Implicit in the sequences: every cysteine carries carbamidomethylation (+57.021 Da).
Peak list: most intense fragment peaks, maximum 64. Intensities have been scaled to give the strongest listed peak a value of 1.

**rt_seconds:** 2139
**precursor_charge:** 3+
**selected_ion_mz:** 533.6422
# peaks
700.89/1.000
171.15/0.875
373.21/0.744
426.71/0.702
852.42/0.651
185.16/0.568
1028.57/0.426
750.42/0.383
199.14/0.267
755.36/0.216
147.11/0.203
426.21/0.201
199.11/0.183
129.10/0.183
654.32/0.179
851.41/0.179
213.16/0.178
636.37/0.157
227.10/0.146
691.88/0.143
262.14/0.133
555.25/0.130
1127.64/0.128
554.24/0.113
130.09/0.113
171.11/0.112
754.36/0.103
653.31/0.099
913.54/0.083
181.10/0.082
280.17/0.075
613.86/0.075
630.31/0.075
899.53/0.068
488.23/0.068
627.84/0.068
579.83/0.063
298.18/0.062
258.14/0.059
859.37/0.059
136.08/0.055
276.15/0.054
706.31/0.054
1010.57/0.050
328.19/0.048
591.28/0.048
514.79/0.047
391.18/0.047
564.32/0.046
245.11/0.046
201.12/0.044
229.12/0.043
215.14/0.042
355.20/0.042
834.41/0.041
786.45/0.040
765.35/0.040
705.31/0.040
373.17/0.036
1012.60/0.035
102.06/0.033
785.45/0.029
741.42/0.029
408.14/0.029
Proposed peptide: VVEIVRSSLKDPEK (confident, 99%)
Molecular formula: C70H123N19O23 | Mass error: +0.5 ppm | Organism: Homo sapiens | Observed mass: 1597.905 Da | Stretches of unproven order: V5-K10
Peak identities: 147.11 y1 | 276.15 y2 | 373.21 y3 | 488.23 y4 | 579.83 y10(2+) | 636.37 y11(2+) | 700.89 y12(2+) | 750.42 y13(2+) | 199.14 b2 | 328.19 b3 | 613.86 b11(2+) | 129.10 y1-18 | 130.09 y1-17 | 258.14 y2-18 | 355.20 y3-18 | 691.88 y12-18(2+) | 741.42 y13-18(2+) | 171.15 a2 | 185.16 int IV-28 | 199.11 int PE-28 | 201.12 int SL | 213.16 int IV | 227.10 int PE | 229.12 int VE | 102.06 imm(E)

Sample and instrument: The sample comes from Homo sapiens. Sample details: method: Q Exactive, LC-MS/MS. Proteolytic enzyme: trypsin. Fragmentation: HCD.